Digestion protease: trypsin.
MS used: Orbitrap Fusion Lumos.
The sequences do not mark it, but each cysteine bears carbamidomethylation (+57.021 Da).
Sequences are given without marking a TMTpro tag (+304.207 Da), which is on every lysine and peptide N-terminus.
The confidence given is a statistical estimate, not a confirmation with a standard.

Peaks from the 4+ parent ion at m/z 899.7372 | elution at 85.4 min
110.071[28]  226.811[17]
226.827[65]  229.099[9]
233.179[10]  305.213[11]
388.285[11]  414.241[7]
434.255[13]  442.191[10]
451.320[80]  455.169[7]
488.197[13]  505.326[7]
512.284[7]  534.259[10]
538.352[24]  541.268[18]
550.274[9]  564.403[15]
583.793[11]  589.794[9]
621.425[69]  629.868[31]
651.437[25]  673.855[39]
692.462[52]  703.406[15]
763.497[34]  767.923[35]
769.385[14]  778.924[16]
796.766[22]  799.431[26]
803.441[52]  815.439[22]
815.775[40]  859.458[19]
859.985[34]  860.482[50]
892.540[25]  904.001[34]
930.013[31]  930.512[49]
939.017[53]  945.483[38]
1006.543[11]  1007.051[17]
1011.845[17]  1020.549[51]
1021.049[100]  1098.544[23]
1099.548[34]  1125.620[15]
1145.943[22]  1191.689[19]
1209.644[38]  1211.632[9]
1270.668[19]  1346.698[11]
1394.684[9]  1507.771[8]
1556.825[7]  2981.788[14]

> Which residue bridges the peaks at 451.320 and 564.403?
A residue mass of 113.084, that of leucine or isoleucine (L/I), matches the observed gap of 113.083.

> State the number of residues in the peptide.
A total of 25 residues.

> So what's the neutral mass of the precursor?
The calculation (m/z − 1.00728) × 4 returns 3594.920 Da.

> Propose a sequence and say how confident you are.
- ESGFTKFEAISAYPIHGMEEAAGIK	99%

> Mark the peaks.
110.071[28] [immonium H]  226.811[17] [none]
226.827[65] [none]  229.099[9] [none]
233.179[10] [none]  305.213[11] [intact tag]
388.285[11] [none]  414.241[7] [none]
434.255[13] [b1]  442.191[10] [none]
451.320[80] [y1]  455.169[7] [internal HGME]
488.197[13] [none]  505.326[7] [none]
512.284[7] [none]  534.259[10] [none]
538.352[24] [none]  541.268[18] [none]
550.274[9] [none]  564.403[15] [y2]
583.793[11] [none]  589.794[9] [none]
621.425[69] [y3]  629.868[31] [b6++]
651.437[25] [none]  673.855[39] [y10++]
692.462[52] [y4]  703.406[15] [b7++]
763.497[34] [y5]  767.923[35] [b8++]
769.385[14] [none]  778.924[16] [y12++]
796.766[22] [none]  799.431[26] [none]
803.441[52] [b9++]  815.439[22] [b17+++]
815.775[40] [b17+++ isotope]  859.458[19] [none]
859.985[34] [b10++]  860.482[50] [b10++ isotope]
892.540[25] [y6]  904.001[34] [none]
930.013[31] [b12-H2O++]  930.512[49] [b12-NH3++]
939.017[53] [b12++]  945.483[38] [none]
1006.543[11] [none]  1007.051[17] [none]
1011.845[17] [none]  1020.549[51] [b13++]
1021.049[100] [b13++ isotope]  1098.544[23] [none]
1099.548[34] [none]  1125.620[15] [b15++]
1145.943[22] [none]  1191.689[19] [none]
1209.644[38] [y9]  1211.632[9] [none]
1270.668[19] [none]  1346.698[11] [y10]
1394.684[9] [none]  1507.771[8] [b23-H2O++]
1556.825[7] [none]  2981.788[14] [none]

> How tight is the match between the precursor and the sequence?
The m/z calculates to 899.7376, so the error is -0.5 ppm.

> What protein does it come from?
Iron ABC transporter (Bd1610, Q6MML7), residues 28 to 52.

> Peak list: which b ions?
b1, b6, b7, b8, b9, b10, b12, b13, b15 and b17.

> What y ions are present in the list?
y1, y2, y3, y4, y5, y6, y9, y10 and y12.